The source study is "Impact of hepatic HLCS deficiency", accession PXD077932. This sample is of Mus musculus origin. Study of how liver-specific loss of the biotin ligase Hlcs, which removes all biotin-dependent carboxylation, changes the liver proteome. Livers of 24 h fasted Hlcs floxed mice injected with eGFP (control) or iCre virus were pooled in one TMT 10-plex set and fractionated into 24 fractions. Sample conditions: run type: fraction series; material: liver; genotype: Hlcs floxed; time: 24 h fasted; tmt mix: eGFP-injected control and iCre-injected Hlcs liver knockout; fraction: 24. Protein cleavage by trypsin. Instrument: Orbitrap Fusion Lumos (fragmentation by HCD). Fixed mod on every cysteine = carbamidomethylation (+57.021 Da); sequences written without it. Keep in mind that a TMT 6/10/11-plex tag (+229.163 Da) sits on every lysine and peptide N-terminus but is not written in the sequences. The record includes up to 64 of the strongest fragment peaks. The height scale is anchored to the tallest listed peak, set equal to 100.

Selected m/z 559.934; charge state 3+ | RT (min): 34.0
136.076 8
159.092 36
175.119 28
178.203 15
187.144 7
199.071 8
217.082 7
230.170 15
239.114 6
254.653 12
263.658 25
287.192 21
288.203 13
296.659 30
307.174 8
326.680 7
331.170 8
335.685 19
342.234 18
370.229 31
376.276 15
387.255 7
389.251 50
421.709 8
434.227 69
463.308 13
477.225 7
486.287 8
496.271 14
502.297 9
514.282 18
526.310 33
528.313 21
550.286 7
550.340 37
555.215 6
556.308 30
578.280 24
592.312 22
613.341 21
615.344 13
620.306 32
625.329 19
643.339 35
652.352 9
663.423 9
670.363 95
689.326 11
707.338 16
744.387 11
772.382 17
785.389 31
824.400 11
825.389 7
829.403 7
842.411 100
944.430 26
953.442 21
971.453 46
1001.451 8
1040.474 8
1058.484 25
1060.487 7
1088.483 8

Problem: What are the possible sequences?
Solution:
* GM(+15.99)WSEGN(+0.98)GSHTIR (confident)

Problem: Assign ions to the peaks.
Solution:
ion	m/z
W immonium	159.092
y1	175.119
internal SE-H2O	199.071
internal SE	217.082
intact tag	230.170
internal HT	239.114
y4-H2O++	254.653
y4++	263.658
b1	287.192
y2	288.203
y5++	307.174
y6-H2O++	326.680
y6++	335.685
b2-CH4SO	370.229
y3	389.251
y8++	421.709
b2	434.227
y9-H2O++	477.225
y4	526.310
b3-CH4SO	556.308
a3	592.312
y5	613.341
b3	620.306
b4-CH4SO	643.339
y6-H2O	652.352
y6	670.363
b4-H2O	689.326
b4	707.338
b5-CH4SO	772.382
y7	785.389
y8-H2O	824.400
y8-NH3	825.389
b6-CH4SO	829.403
y8	842.411
b7-CH4SO	944.430
y9-H2O	953.442
y9	971.453
b8-CH4SO	1001.451
y10-H2O	1040.474
y10	1058.484
b9-CH4SO	1088.483

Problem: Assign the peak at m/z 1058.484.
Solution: m/z 1058.484, ion y10, the last 10 residues (SEGNGSHTIR), charge 1+.

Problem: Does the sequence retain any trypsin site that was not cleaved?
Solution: None were missed.

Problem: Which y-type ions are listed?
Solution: y1, y2, y3, y4, y5, y6, y7, y8, y9 and y10.